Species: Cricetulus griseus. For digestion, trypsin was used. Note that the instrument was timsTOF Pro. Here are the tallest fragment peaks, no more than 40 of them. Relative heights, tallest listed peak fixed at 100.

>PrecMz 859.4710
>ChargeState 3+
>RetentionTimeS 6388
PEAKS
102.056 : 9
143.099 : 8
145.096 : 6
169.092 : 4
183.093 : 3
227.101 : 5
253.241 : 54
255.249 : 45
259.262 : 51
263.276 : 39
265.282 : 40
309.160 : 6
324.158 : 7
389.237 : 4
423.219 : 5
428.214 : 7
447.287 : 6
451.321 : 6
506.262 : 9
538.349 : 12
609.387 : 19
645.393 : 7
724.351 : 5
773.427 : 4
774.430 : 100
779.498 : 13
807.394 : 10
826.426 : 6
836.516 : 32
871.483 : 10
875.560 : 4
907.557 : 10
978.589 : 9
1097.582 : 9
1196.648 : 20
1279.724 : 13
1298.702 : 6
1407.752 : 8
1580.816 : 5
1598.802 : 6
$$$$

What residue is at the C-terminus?
It is lysine (K).

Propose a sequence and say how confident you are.
- (tmtpro)-AAPTEPPEVTEATAAGGIASK(tmtpro)	99%

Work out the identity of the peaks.
y1 451.32, y2 538.35, y3 609.39, y5 779.50, y6 836.52, y7 907.56, y8 978.59, y11 1279.72, b2 447.29, b4 645.39, b5 774.43, b6 871.48, b8 1097.58, b9 1196.65, b13 1598.80, b13-H2O 1580.82, internal EP 227.10, internal EPP 324.16, Imm-E 102.06

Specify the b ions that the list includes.
b2, b4, b5, b6, b8, b9 and b13.

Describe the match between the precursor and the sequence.
Taking 859.4736 as the calculated m/z, the error equals -3.1 ppm.

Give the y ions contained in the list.
y1, y2, y3, y5, y6, y7, y8 and y11.

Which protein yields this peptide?
Triokinase/FMN cyclase (Tkfc, G3II70), residues 352 to 372; the same sequence is also encoded elsewhere (other genes: 1).